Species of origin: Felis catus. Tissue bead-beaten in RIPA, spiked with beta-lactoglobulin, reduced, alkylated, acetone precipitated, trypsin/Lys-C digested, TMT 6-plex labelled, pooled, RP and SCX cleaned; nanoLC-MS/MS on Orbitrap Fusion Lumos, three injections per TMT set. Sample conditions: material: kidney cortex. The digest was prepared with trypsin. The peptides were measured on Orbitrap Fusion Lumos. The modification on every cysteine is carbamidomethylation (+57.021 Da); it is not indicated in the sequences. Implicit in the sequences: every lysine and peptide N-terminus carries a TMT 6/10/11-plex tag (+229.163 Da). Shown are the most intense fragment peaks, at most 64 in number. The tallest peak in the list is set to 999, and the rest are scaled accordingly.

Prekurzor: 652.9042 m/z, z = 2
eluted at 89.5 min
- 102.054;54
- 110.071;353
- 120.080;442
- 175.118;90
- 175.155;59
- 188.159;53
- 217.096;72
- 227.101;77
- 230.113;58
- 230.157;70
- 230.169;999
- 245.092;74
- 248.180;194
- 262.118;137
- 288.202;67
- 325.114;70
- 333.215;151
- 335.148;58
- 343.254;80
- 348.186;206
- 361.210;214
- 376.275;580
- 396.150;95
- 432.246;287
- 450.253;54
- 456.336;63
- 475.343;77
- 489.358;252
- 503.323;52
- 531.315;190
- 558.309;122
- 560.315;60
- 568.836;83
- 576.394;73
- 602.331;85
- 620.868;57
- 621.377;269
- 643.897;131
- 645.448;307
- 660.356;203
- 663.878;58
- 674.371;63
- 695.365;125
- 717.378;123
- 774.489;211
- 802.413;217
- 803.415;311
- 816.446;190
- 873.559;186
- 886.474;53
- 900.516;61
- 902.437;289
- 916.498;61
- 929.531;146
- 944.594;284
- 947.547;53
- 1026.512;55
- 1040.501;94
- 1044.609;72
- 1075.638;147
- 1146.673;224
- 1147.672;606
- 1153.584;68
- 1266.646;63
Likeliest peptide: MAVEGVLK, 0.99
Molecular formula: C53[13C]8H107N11[15N]2O15S
Theoretical neutral mass: 1303.7939 Da
Precursor mass error: -0.1 ppm
Share of listed intensity explained: 44%
Backbone bonds with an ion: 7 of 7
From protein: VWFA domain-containing protein (VWA8, A0ABI7Y807)
Precursor neutral mass: 1303.794 Da
Order not fixed by the main ion series: none
Interpreted peaks:
imm. E	102.054
tag ion	230.169
a1+	333.215
b1+	361.210
y1+	376.275
b2+	432.246
y2+	489.358
a3+	503.323
b3+	531.315
prec-H2O++	643.897
y4+	645.448
b4+	660.356
b5+	717.378
y5+	774.489
b6+	816.446
y6+	873.559
b7+	929.531
y7+	944.594